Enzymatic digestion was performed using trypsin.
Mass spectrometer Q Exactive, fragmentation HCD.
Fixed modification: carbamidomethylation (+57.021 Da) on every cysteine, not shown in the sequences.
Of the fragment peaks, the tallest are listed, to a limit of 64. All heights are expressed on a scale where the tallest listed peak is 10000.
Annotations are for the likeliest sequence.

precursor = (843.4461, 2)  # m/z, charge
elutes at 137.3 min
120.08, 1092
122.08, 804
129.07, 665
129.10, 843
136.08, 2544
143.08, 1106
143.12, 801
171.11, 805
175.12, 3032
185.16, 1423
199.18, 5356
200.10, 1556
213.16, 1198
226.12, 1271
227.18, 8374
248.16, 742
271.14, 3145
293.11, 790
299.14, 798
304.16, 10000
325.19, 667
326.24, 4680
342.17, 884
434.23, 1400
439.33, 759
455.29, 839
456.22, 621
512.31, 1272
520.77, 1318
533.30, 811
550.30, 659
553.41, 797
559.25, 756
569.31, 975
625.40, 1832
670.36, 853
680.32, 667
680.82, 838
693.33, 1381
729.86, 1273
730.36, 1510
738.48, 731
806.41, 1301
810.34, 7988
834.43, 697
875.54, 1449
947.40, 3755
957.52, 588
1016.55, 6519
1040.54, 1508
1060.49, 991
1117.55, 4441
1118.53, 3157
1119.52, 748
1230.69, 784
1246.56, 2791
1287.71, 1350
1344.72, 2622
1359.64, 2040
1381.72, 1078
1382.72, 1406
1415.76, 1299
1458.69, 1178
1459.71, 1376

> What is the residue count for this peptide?
Residues: 17.

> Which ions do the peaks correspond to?
y1-H2O (129.10) | b2 (143.08) | y2 (248.16) | b3 (271.14) | y4 (434.23) | b6 (456.22) | y5 (533.30) | y10-H2O(2+) (550.30) | b7 (569.31) | b8 (670.36) | y6 (693.33) | y7 (806.41) | p-H2O(2+) (834.43) | y9 (1016.55) | y11 (1230.69) | y12 (1287.71) | y13 (1344.72) | y14 (1415.76)

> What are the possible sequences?
1. AAQAGGLTPILCVGETK: 99%
Probably mixed in: IIVIEGLHPMYDER/2 at m/z 842.94, with y1 (175.12) | b2 (227.18) | y2 (304.16) | b3 (326.24) | b4 (439.33) | b6 (625.40) | b7 (738.48) | y6 (810.34) | b8 (875.54) | y7 (947.40) | y8 (1060.49) | y10 (1246.56) | y11 (1359.64) | b12 (1381.72)